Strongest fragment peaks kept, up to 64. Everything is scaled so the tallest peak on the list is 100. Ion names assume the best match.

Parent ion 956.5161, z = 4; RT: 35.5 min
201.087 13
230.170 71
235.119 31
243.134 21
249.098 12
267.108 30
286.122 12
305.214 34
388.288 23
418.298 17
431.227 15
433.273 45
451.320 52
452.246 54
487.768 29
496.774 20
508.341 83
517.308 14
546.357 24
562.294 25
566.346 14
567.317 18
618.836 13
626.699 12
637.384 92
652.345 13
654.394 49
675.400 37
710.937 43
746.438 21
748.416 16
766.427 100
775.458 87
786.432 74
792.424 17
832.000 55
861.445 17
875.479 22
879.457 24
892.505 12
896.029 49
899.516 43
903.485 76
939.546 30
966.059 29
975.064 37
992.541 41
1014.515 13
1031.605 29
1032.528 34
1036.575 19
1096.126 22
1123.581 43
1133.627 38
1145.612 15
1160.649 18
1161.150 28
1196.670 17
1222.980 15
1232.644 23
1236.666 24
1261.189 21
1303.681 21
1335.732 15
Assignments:
| m/z | ion |
|---|---|
| 201.087 | internal EA |
| 243.134 | internal LE |
| 249.098 | internal EH-H2O |
| 267.108 | internal EH |
| 305.214 | intact tag |
| 433.273 | b1 |
| 451.320 | y1 |
| 452.246 | y5++ |
| 508.341 | y2 |
| 546.357 | b2 |
| 637.384 | y3 |
| 652.345 | y9++ |
| 654.394 | b6++ |
| 675.400 | b3 |
| 710.937 | b7++ |
| 746.438 | b4 |
| 748.416 | y4-H2O |
| 766.427 | y4 |
| 775.458 | b8++ |
| 832.000 | b9++ |
| 875.479 | b5 |
| 896.029 | b10++ |
| 903.485 | y5 |
| 939.546 | b11++ |
| 966.059 | b12-H2O++ |
| 975.064 | b12++ |
| 1014.515 | y6-H2O |
| 1031.605 | b13++ |
| 1032.528 | y6 |
| 1096.126 | b14++ |
| 1145.612 | y7 |
| 1160.649 | b15++ |
| 1161.150 | b15++ 13C |
| 1232.644 | y8 |
| 1303.681 | y9 |
Rank 1: (+304.21)-QLEAEK(+304.21)LELQSALEEAEASLEHEEGK(+304.21)
Confidence: secure
Modified residues: a TMTpro tag on the N-terminus, a TMTpro tag on K6 and a TMTpro tag on K26; Molecular formula: C147[13C]21H275N35[15N]6O58; Matched intensity: 64%; Cleavages seen: 24 of 25; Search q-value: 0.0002; Measured neutral mass: 3822.035 Da; Order not fixed by the main ion series: A16-E17

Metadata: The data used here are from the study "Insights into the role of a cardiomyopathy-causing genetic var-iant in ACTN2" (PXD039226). The sample was sourced from Mus musculus. The study asks how the cardiomyopathy-causing Actn2 p.Met228Thr missense variant affects the developing heart, using homozygous mouse embryos, which die before birth. Ventricles from wild-type and homozygous E15.5 embryos (6 per group) were compared by TMT-labelled quantitative proteomics, multiplexed in a single run. Conditions of this sample: strain: C57BL/6J; material: embryonic heart ventricle; time: embryonic day 15.5; multiplexed genotypes: wild type and homozygous Actn2 p.Met228Thr (6 each). Protease for the digest: trypsin. Instrument for these spectra: Q Exactive HF.